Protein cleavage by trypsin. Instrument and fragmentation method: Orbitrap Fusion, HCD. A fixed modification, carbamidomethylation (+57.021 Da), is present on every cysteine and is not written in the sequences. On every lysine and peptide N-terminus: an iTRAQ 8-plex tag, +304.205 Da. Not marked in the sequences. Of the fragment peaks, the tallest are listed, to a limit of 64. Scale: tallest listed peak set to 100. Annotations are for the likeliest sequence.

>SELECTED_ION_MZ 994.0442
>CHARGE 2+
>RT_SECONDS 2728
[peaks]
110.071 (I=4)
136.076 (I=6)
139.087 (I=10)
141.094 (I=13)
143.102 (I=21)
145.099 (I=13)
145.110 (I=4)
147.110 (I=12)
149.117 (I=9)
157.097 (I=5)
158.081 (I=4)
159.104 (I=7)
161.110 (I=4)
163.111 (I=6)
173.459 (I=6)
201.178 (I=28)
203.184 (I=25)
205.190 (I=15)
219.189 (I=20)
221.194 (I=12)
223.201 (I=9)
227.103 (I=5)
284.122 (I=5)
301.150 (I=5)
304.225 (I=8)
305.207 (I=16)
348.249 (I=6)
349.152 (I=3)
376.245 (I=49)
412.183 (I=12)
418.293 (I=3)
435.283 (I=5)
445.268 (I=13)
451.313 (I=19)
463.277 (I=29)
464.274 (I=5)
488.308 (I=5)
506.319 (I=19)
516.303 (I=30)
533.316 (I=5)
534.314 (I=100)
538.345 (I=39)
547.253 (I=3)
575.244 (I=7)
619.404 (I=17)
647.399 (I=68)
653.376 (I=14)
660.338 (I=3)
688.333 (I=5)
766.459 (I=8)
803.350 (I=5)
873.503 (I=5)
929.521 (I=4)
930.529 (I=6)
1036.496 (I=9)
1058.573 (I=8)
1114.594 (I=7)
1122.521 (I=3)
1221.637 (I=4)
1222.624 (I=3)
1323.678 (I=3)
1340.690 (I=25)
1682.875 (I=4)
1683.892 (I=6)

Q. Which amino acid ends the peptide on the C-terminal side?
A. Lysine (K)

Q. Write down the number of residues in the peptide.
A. The peptide has 13 residues.

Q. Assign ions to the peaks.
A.
mz,ion
451.313,y(1)
538.345,y(2)
653.376,y(3)
766.459,y(4)
929.521,y(5)
1114.594,y(7)
1340.690,y(9)
376.245,b(1)
463.277,b(2)
534.314,b(3)
647.399,b(4)
873.503,b(6)
930.529,b(7)
1058.573,b(8)
1221.637,b(9)
1323.678,y(9)-NH3
445.268,b(2)-H2O
516.303,b(3)-H2O
348.249,a(1)
435.283,a(2)
506.319,a(3)
619.404,a(4)
227.103,int(PE)
284.122,int(PEG)
575.244,int(PEGQY)
136.076,Y immonium

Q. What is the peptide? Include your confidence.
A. ASAIPEGQYIDSK, probability 99%

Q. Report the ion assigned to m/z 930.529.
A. m/z 930.529: b(7), the first 7 residues (ASAIPEG), charge 1+.